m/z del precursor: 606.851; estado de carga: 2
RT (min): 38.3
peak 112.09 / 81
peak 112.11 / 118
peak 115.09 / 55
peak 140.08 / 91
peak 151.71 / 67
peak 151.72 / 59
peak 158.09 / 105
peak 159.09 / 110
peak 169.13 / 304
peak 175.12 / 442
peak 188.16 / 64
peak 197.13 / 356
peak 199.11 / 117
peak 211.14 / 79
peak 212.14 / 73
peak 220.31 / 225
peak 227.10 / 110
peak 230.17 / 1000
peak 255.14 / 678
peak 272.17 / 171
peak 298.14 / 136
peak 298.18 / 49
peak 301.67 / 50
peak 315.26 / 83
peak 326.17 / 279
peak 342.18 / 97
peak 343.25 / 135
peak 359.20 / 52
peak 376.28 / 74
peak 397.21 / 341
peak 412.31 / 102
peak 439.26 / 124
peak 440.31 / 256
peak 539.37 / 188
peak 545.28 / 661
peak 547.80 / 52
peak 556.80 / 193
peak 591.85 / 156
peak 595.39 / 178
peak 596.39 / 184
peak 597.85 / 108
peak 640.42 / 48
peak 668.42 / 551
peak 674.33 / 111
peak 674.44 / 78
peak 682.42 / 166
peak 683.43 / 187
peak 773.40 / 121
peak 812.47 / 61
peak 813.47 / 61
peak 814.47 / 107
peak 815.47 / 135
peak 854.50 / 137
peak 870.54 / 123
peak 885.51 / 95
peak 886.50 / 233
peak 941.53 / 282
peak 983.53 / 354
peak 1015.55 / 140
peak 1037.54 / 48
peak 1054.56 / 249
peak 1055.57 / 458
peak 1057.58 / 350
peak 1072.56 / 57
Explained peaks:
112.09: imm R-NH3
158.09: y_1-NH3
159.09: imm W
175.12: y_1
230.17: tag ion
255.14: y_2-NH3
272.17: y_2
342.18: y_3-NH3
359.20: y_3
412.31: a_2
440.31: b_2
539.37: b_3
545.28: y_4
597.85: precursor-H2O²⁺
640.42: a_4
668.42: b_4
674.33: y_5
773.40: y_6
854.50: b_5
941.53: b_6
Suggested sequence: [+229.1629]-PLVEWSPR (99%)
PTMs: a TMT 6/10/11-plex tag on the N-terminus
Chemical formula: C54[13C]4H90N13[15N]O14
Theoretical neutral mass: 1211.6865 Da
Share of listed intensity explained: 44%
Cleavages seen: 6 of 7
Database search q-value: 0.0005
Protein: Hemerythrin (DQK91_08710, A0A6P1ZJ82)
Position in protein: 2-9

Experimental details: This sample is of Oceanidesulfovibrio marinus origin. Sample conditions: run type: fraction series; strain: CS1; material: cells. Digestion was done with trypsin. Run on Q Exactive Plus, fragmented with HCD.